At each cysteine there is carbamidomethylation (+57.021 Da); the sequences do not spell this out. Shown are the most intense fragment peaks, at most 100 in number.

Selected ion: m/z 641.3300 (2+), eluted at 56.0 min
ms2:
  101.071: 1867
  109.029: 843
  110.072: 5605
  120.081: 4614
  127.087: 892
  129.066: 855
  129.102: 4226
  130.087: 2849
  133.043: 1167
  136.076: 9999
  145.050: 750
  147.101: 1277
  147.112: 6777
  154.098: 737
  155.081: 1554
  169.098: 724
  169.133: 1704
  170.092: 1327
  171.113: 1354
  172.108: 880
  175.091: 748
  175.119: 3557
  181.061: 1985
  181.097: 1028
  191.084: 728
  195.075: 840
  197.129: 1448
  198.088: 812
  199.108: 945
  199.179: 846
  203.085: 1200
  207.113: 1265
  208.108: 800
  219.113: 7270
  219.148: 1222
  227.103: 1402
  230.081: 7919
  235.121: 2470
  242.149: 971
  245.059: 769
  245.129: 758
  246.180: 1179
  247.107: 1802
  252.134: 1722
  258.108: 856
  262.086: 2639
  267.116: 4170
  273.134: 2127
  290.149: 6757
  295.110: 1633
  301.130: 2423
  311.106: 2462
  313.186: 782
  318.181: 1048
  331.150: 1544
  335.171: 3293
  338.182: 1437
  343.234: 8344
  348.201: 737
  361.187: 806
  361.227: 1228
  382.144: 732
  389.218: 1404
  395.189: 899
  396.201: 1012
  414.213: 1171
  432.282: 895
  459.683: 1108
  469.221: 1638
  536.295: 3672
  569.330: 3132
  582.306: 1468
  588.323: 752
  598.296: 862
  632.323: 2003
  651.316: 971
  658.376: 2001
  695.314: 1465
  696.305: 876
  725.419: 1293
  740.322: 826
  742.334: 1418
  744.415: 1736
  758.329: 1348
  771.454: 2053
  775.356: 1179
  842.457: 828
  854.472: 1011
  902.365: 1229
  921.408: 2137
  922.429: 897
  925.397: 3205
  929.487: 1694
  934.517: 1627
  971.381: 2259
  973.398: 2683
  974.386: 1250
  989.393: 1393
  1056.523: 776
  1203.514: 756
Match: QPAMEGVPEPVK [99%]
Modifications: none
Elemental formula: C56H92N14O18S
Monoisotopic mass: 1280.6435 Da
Backbone bonds with an ion: 5 of 11
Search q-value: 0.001
Protein match: Uncharacterized protein (CHLRE_09g395769v5, A0A2K3DEL0)
Species: Chlamydomonas reinhardtii
Residues the ladder does not order: Q1-E5, G6-V7, P8-E9
Ion assignments: 101.071 [a1] | 129.102 [y1-H2O] | 130.087 [y1-NH3] | 147.112 [y1] | 208.108 [b2-H2O] | 246.180 [y2] | 343.234 [y3] | 569.330 [y5] | 632.323 [prec-H2O++] | 695.314 [b7-H2O] | 696.305 [b7-NH3] | 725.419 [y7] | 921.408 [b9-H2O]

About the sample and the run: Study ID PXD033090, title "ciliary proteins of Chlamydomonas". Derived from Chlamydomonas reinhardtii. Recorded for this sample: strain: 21gr (CC-1690, mt+); genotype: wild type; material: cilia. Proteins were cut into peptides with trypsin. The spectra come from Q Exactive HF, and fragmentation was by HCD.